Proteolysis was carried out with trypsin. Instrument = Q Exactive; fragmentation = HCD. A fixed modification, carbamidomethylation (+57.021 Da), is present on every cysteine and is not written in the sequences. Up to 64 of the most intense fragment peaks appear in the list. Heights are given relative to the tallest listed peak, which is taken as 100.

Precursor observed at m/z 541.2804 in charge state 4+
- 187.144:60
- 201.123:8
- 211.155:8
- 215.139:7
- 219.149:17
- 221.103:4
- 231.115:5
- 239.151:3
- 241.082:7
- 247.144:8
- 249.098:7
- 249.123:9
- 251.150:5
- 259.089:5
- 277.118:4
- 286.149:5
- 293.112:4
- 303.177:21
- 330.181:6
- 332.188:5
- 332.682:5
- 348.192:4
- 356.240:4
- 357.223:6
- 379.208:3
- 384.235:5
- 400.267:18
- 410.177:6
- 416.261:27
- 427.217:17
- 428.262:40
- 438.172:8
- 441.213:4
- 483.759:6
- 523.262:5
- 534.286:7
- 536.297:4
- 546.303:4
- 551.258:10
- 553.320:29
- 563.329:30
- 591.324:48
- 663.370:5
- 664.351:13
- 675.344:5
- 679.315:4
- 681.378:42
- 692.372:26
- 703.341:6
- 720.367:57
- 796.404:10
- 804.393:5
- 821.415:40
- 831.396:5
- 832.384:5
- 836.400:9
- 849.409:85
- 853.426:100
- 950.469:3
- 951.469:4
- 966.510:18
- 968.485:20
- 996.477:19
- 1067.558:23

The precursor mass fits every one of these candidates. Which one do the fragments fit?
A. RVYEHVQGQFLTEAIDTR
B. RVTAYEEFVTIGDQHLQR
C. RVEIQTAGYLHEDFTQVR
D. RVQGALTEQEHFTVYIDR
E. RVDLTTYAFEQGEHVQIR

RVTAYEEFVTIGDQHLQR (B). A count of matched b and y ions gives 0 for A, 17 for B, 0 for C, 1 for D and 5 for E.

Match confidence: 99%
Interpreted peaks: internal-TI-CO (187.144), internal-VT (201.123), internal-TI (215.139), internal-FV-CO (219.149), b2-NH3 (239.151), internal-FV (247.144), internal-EF-CO (249.123), internal-HL (251.150), internal-EF (277.118), y2-NH3 (286.149), internal-YE (293.112), y2 (303.177), internal-FVT-H2O (330.181), y5-NH3++ (332.682), internal-FVT (348.192), b3 (357.223), internal-QHL (379.208), a4 (400.267), y3 (416.261), y7++ (427.217), b4 (428.262), internal-GDQH (438.172), y8++ (483.759), y9++ (534.286), y4-NH3 (536.297), y4 (553.320), a5 (563.329), b5 (591.324), y5-NH3 (664.351), b12-NH3++ (675.344), y5 (681.378), a6 (692.372), b6-NH3 (703.341), b6 (720.367), y6 (796.404), a7 (821.415), b7-H2O (831.396), b7-NH3 (832.384), y7-NH3 (836.400), b7 (849.409), y7 (853.426), y8 (966.510), a8 (968.485), b8 (996.477), y9 (1067.558)